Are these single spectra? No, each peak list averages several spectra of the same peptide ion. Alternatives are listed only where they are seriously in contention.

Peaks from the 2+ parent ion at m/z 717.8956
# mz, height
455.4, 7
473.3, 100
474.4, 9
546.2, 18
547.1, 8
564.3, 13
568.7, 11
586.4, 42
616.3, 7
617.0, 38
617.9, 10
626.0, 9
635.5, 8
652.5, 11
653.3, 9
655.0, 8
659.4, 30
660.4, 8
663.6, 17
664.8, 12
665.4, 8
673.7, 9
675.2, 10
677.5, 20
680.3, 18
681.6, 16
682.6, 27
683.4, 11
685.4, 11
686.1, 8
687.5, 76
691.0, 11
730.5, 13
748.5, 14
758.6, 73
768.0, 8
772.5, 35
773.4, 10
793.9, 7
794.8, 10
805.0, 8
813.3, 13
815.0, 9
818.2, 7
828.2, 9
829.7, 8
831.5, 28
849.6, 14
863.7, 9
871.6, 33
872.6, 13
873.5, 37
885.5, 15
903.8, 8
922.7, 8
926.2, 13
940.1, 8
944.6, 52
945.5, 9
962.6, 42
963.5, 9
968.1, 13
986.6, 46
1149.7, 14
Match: IATYDLATLPGTAK, 99%
Modifications: none
Theoretical neutral mass: 1433.7766 Da
Matched intensity: 56%
Backbone bonds with an ion: 8 of 13
Protein: Elongation factor 1-beta (tef5, O74173)
Order not fixed by the main ion series: I1-A2, P10-K14
Peak annotations:
ion	m/z
y5-18	455.4
y5	473.3
y5 iso1	474.4
b5	564.3
y6	586.4
y12^2+	626.0
b6-18	659.4
b6	677.5
y7	687.5
b7-18	730.5
b7	748.5
y8	758.6
b8-18	831.5
b8	849.6
y9	871.6
y9 iso1	872.6
b9-18	944.6
b9-18 iso1	945.5
b9	962.6
b9 iso1	963.5
y10	986.6
y11	1149.7

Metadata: The origin of the sample is Schizosaccharomyces pombe. Frag. method: CID. Low-resolution MS/MS; allow 0.5 m/z on fragment masses.